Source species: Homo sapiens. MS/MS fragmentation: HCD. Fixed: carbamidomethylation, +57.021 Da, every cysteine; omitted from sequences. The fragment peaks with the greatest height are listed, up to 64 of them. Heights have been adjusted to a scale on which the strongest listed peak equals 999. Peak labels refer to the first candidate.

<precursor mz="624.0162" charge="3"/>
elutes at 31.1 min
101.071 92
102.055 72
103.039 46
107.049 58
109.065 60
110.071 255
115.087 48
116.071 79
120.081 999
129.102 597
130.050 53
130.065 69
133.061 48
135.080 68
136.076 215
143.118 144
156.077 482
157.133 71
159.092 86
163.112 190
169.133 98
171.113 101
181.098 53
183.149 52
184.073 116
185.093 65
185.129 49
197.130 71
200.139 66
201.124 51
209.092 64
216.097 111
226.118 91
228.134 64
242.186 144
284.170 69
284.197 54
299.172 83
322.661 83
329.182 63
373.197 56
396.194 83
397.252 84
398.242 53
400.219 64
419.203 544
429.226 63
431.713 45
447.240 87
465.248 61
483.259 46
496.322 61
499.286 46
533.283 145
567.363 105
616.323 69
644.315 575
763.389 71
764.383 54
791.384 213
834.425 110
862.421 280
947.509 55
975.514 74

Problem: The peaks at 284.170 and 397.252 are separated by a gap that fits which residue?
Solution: The distance between the peaks is 113.082, which fits the residue mass of leucine or isoleucine (L/I), 113.084.

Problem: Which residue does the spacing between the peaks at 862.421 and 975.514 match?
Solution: Measured gap 113.093 versus residue mass 113.084: a match to leucine or isoleucine (L/I).

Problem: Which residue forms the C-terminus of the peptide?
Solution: H (histidine).

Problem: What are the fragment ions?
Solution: 156.077 -> y1 +H; 284.170 -> y2 +K; 397.252 -> y3 +L; 496.322 -> y4 +V; 567.363 -> y5 +A; 419.203 -> b3 +RFD; 644.315 -> b5 +PQ; 322.661 -> b5++; 791.384 -> b6 +F; 396.194 -> b6++; 862.421 -> b7 +A; 431.713 -> b7++; 975.514 -> b8 +L; 616.323 -> a5; 763.389 -> a6; 834.425 -> a7; 947.509 -> a8; 143.118 -> internal AV-CO; 157.133 -> internal AL-CO; 171.113 -> internal AV; 185.129 -> internal AL; 200.139 -> internal NI-CO; 216.097 -> internal TN; 226.118 -> internal PQ; 228.134 -> internal NI; 242.186 -> internal LK; 284.197 -> internal IAV; 299.172 -> internal NIA; 329.182 -> internal LTN; 398.242 -> internal NIAV; 400.219 -> internal ALTN; 101.071 -> imm Q; 110.071 -> imm H; 120.081 -> imm F

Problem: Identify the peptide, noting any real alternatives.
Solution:
* RFDPQFALTNIAVLKH (0.99)

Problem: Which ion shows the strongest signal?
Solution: The ion imm F gives the peak at m/z 120.081; it corresponds to the immonium ion of phenylalanine.

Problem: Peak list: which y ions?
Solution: y1, y2, y3, y4 and y5.